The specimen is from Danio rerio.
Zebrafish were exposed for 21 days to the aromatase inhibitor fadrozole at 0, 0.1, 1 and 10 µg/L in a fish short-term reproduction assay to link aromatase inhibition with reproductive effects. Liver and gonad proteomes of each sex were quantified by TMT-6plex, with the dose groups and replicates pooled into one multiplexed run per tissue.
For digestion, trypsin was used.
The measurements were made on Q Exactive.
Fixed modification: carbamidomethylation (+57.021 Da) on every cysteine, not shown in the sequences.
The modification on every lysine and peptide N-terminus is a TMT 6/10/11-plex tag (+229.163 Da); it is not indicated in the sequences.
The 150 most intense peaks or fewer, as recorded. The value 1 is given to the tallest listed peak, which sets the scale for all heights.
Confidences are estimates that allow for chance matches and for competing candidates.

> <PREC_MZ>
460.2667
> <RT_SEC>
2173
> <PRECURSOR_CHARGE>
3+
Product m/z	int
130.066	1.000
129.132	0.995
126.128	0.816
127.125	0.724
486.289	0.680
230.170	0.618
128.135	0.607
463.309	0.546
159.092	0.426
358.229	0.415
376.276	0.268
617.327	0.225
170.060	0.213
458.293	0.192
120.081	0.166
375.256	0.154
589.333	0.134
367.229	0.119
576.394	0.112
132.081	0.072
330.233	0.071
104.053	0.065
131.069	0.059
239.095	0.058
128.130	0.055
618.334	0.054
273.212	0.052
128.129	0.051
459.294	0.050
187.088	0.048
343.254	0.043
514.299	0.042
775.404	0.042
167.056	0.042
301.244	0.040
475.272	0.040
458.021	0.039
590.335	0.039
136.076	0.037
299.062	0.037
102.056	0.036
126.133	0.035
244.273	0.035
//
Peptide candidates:
* QQMWISK (0.99)
Formula: C57[13C]8H105N13[15N]2O15S
Theoretical neutral mass: 1377.7844 Da
Error: -4.5 ppm
Share of listed intensity explained: 75%
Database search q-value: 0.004
Residues the ladder does not order: none
Peaks accounted for: 104.053 imm(M), 126.128 tag reporter, 126.133 tag reporter, 127.125 tag reporter, 128.129 tag reporter, 128.130 tag reporter, 128.135 tag reporter, 129.132 tag reporter, 159.092 imm(W), 230.170 intact tag, 330.233 a1, 358.229 b1, 376.276 y1, 458.293 a2, 459.294 a2 13C, 463.309 y2, 486.289 b2, 576.394 y3, 589.333 a3, 590.335 a3 13C, 617.327 b3, 618.334 b3 13C